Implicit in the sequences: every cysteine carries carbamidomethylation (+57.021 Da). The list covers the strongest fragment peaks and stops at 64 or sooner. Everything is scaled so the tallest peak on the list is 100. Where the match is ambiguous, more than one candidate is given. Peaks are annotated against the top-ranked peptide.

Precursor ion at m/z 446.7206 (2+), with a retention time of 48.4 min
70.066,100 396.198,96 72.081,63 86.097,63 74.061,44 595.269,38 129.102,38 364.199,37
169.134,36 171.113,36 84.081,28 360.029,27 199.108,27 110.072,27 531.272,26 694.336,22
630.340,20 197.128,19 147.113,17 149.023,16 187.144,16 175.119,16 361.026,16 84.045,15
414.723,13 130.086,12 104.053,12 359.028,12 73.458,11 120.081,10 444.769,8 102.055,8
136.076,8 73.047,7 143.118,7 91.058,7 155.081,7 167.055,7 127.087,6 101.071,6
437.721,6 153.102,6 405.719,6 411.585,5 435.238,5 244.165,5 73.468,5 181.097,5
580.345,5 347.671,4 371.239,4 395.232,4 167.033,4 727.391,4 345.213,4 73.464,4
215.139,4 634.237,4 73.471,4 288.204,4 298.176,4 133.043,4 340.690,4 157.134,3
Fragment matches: 175.119 [y1 +R], 288.204 [y2 +L], 435.238 [y3 +M(+15.99)], 595.269 [y4 +C], 694.336 [y5 +V], 347.671 [y5^2], 396.198 [y6^2 +P], 199.108 [b2 +TP], 298.176 [b3 +V], 371.239 [y3-CH4SO], 531.272 [y4-CH4SO], 630.340 [y5-CH4SO], 727.391 [y6-CH4SO], 364.199 [y6-CH4SO^2], 181.097 [b2-H2O], 74.061 [a1], 171.113 [a2], 414.723 [p-CH4SO^2], 437.721 [p-H2O^2], 169.134 [PV-CO internal], 197.128 [PV internal], 70.066 [imm(P)], 72.081 [imm(V)], 86.097 [imm(L/I)], 104.053 [imm(M)], 133.043 [imm(C(cam))]
Call: TPVCM(+15.99)LR [very high, 99%]
PTMs: oxidation on M5 | Molecular formula: C36H65N11O11S2 | Monoisotopic mass: 891.4306 Da

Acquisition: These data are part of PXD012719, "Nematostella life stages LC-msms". The sample originates from Nematostella vectensis. Protein cleavage by trypsin. Setup: Q Exactive, HCD.